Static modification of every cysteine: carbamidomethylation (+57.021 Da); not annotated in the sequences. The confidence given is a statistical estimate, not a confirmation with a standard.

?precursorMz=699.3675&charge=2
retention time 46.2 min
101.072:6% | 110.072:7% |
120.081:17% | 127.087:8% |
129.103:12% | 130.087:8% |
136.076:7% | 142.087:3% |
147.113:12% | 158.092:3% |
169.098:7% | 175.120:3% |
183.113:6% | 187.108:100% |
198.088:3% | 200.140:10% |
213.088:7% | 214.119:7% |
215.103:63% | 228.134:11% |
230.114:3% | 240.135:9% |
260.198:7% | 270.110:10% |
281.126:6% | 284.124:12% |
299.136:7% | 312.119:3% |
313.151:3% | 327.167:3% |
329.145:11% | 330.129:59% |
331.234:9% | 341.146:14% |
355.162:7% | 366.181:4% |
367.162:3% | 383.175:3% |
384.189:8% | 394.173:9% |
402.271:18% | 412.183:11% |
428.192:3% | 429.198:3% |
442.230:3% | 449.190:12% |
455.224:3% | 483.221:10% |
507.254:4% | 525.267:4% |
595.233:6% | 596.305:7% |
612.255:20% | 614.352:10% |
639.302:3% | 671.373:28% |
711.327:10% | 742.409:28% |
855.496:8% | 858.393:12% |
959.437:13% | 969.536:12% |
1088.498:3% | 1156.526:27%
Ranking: {"DVDVNIAGPDAALK": 0.99}
PTMs: none
Calculated mass: 1396.7198 Da
From protein: Neuroblast differentiation-associated protein AHNAK (AHNAK, Q09666)
Protein positions: 5059-5072
Organism: Homo sapiens
Order not fixed by the main ion series: D1-V2, P9-D10
Annotation: 147.113 y1 | 260.198 y2 | 331.234 y3 | 402.271 y4 | 614.352 y6 | 671.373 y7 | 742.409 y8 | 855.496 y9 | 969.536 y10 | 215.103 b2 | 330.129 b3 | 429.198 b4 | 129.103 y1-H2O | 130.087 y1-NH3 | 312.119 b3-H2O | 639.302 b6-NH3 | 187.108 a2 | 200.140 internal-NI-CO | 213.088 internal-PD | 214.119 internal-VN | 228.134 internal-NI | 270.110 internal-GPD | 284.124 internal-PDA | 329.145 internal-DVN | 341.146 internal-AGPD | 355.162 internal-PDAA | 442.230 internal-DVNI

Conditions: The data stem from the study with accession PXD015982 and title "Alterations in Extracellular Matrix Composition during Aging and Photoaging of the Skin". Source species: Homo sapiens. Sample details: material: skin, forearm (sun-exposed); extract: cellular fraction (NaCl/CHAPS). The digest was prepared with trypsin. Instrument of acquisition: LTQ Orbitrap Velos.